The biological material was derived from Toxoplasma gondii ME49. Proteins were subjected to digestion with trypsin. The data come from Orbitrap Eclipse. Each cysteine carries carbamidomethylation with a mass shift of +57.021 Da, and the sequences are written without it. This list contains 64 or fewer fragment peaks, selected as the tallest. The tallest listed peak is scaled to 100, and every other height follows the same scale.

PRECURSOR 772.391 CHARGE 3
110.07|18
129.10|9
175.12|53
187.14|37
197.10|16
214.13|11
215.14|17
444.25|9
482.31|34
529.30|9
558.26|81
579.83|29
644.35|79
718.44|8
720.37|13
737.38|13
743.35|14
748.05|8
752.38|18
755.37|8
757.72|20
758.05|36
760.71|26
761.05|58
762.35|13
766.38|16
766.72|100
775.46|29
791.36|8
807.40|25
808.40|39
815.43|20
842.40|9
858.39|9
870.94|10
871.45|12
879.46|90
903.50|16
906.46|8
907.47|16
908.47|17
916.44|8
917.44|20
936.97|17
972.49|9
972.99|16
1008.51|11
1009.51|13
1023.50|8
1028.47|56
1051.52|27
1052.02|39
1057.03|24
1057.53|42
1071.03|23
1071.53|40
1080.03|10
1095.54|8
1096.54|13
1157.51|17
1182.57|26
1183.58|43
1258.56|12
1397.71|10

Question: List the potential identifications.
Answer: GRGTADGAGVADETHQGPRPPLR (99%)

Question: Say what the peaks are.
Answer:
| m/z | ion |
|---|---|
| 110.07 | imm H |
| 175.12 | y1 |
| 197.10 | b2-17 |
| 214.13 | b2 |
| 482.31 | y4 |
| 529.30 | y9(2+) |
| 558.26 | b6 |
| 579.83 | y10(2+) |
| 644.35 | y11(2+) |
| 718.44 | y6-17 |
| 737.38 | y13(2+) |
| 743.35 | b9 |
| 762.35 | b16(2+) |
| 766.38 | prec-18(3+) |
| 766.72 | prec-17(3+) |
| 775.46 | y7-17 |
| 815.43 | y15(2+) |
| 842.40 | b10 |
| 870.94 | y17-17(2+) |
| 871.45 | y17-17(2+)+i |
| 879.46 | y17(2+) |
| 917.44 | b19(2+) |
| 936.97 | y18(2+) |
| 972.49 | y19(2+) |
| 972.99 | y19(2+)+i |
| 1028.47 | b12 |
| 1051.52 | y21(2+) |
| 1052.02 | y21(2+)+i |
| 1071.03 | b22(2+) |
| 1071.53 | b22(2+)+i |
| 1157.51 | b13 |
| 1258.56 | b14 |

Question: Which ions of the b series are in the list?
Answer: b2, b6, b9, b10, b12, b13, b14, b16, b19 and b22.

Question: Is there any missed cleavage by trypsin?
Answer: 1, located after R2.